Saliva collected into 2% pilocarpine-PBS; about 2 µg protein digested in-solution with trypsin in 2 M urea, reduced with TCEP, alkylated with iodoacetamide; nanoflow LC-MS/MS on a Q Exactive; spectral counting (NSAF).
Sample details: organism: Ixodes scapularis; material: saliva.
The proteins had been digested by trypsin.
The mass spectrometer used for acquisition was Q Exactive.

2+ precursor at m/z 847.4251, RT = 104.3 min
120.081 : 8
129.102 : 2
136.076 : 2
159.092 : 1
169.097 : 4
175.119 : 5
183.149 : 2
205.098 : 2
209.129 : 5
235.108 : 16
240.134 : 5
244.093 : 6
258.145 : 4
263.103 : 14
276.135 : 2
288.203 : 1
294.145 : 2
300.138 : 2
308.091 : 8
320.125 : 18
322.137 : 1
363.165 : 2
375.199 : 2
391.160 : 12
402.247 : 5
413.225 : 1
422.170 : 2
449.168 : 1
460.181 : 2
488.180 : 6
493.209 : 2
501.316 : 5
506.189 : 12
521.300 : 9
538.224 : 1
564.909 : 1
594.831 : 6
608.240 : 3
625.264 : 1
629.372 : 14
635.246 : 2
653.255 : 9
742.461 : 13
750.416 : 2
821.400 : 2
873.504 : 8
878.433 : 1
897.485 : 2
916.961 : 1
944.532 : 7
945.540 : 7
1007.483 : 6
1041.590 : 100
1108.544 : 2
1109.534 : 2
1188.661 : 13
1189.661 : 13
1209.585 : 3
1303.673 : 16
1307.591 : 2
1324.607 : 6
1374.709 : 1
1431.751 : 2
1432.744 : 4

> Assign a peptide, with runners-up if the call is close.
- DFGADFPAMIQVNLR [0.99]

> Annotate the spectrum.
| m/z | ion |
|---|---|
| 120.081 | Imm-F |
| 169.097 | int(PA) |
| 175.119 | y1 |
| 205.098 | int(FG) |
| 235.108 | a2 |
| 244.093 | int(GAD) |
| 263.103 | b2 |
| 276.135 | int(FGA) |
| 288.203 | y2 |
| 300.138 | int(PAM) |
| 320.125 | b3 |
| 363.165 | a4 |
| 391.160 | b4 |
| 402.247 | y3 |
| 413.225 | int(PAMI) |
| 488.180 | b5-H2O |
| 501.316 | y4 |
| 506.189 | b5 |
| 521.300 | y9++ |
| 594.831 | y10++ |
| 625.264 | a6 |
| 629.372 | y5 |
| 635.246 | b6-H2O |
| 653.255 | b6 |
| 742.461 | y6 |
| 873.504 | y7 |
| 944.532 | y8 |
| 945.540 | y8 M+1 |
| 1041.590 | y9 |
| 1188.661 | y10 |
| 1189.661 | y10 M+1 |
| 1303.673 | y11 |
| 1374.709 | y12 |
| 1431.751 | y13 |

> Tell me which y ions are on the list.
y1, y2, y3, y4, y5, y6, y7, y8, y9, y10, y11, y12 and y13.